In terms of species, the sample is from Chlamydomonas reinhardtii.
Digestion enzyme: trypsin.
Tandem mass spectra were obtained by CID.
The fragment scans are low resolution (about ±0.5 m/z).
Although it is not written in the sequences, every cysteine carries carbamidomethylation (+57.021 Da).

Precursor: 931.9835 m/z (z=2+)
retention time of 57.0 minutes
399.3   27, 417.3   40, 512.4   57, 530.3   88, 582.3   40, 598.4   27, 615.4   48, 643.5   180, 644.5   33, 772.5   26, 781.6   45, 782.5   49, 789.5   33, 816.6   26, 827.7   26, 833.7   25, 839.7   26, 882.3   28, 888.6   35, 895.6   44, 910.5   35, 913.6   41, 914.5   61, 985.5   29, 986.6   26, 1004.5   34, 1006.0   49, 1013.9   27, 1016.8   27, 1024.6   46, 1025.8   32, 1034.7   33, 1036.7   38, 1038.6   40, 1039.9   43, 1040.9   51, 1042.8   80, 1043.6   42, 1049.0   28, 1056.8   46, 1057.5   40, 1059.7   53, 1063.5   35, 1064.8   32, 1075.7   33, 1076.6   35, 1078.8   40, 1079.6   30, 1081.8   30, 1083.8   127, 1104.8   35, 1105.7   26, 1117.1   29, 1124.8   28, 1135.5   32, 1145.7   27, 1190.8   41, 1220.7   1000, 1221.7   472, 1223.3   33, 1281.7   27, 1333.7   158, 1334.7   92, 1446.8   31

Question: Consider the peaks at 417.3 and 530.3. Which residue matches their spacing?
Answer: The gap amounts to 113.0; the matching residue is leucine or isoleucine (L/I) at residue mass 113.1.

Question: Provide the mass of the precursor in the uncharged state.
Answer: (m/z − 1.00728) × 2 = 1861.952 Da.

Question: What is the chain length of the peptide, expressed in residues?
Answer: 16 residues.

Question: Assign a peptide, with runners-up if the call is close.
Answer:
1) MIGDIIPVEITVYEDR	99%

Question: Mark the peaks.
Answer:
1220.7: y10
1221.7: y10 M+1
643.5: b6
1333.7: y11
1334.7: y11 M+1
530.3: b5
512.4: b5-H2O
782.5: y6
615.4: a6
1024.6: y8
781.6: y13++
895.6: y7
417.3: b4
582.3: y4
644.5: b6 M+1
1446.8: y12
1081.8: b10
399.3: b4-H2O
1281.7: b12
839.7: b8

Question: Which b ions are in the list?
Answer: b4, b5, b6, b8, b10 and b12.